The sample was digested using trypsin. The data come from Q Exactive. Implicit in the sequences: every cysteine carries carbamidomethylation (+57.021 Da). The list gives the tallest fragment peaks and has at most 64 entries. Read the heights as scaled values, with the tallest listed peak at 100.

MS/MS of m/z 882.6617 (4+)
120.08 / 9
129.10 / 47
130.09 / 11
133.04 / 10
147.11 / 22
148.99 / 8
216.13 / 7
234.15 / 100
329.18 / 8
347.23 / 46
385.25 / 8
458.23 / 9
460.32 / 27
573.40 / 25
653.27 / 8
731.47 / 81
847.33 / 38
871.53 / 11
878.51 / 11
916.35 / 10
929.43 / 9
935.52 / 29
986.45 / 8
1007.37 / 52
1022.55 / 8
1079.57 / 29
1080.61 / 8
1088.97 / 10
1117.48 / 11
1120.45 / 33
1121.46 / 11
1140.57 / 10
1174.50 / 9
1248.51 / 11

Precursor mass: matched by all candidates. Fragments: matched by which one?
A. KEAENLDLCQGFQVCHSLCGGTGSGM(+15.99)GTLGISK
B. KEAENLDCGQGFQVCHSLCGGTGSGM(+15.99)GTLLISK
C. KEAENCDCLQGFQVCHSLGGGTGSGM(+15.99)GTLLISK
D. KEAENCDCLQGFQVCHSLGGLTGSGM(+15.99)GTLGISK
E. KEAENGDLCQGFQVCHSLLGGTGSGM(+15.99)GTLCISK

KEAENCDCLQGFQVCHSLGGGTGSGM(+15.99)GTLLISK, choice C. The matched b and y ions number 5 for A, 14 for B, 21 for C, 13 for D and 5 for E.

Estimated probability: 0.99
Labelled peaks: F immonium = 120.08, y1-H2O = 129.10, y1-NH3 = 130.09, C(cam) immonium = 133.04, y1 = 147.11, y2-H2O = 216.13, y2 = 234.15, b3 = 329.18, y3 = 347.23, int. GTLL = 385.25, b4 = 458.23, y4 = 460.32, y5 = 573.40, b11^2+ = 653.27, y7 = 731.47, b7 = 847.33, y9-CH4SO = 871.53, y8 = 878.51, y9 = 935.52, b8 = 1007.37, y10 = 1022.55, y11 = 1079.57, b18^2+ = 1088.97, b19^2+ = 1117.48, b9 = 1120.45, y23^2+ = 1140.57, b21^2+ = 1174.50, b10 = 1248.51